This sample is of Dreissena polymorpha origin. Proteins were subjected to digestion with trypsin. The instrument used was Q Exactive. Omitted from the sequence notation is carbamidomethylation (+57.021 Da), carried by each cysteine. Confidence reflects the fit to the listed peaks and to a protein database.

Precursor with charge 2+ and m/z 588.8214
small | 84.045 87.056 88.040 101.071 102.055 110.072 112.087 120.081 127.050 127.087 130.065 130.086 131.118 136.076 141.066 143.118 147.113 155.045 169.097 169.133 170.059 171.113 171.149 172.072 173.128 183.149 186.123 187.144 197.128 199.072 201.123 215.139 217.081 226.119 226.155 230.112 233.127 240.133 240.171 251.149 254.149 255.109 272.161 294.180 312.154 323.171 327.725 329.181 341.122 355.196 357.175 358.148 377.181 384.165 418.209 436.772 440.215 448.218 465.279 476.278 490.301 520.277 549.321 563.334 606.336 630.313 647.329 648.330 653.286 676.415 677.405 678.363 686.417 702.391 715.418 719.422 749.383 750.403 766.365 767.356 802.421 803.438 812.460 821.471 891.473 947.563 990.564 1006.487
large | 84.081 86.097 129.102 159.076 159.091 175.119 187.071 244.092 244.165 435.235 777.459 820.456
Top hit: DAGLTIK[Carbamyl]PYR
Match confidence: 90%
Modifications: carbamylation on K7
Source protein: Aspartate aminotransferase (DPMN_173417, A0A9D4E5F0)
Position in protein: 171-180
Neutral mass: 1175.628 Da
Explained peaks:
86.097 → immonium L/I
88.040 → a1
112.087 → immonium R-NH3
136.076 → immonium Y
159.076 → a2
175.119 → y1
187.071 → b2
244.092 → b3
254.149 → internal-GLT-H2O
272.161 → internal-GLT
329.181 → a4
357.175 → b4
418.209 → y3-NH3
435.235 → y3
440.215 → b5-H2O
606.336 → y4
702.391 → y5-NH3
719.422 → y5
803.438 → y6-NH3
820.456 → y6
990.564 → y8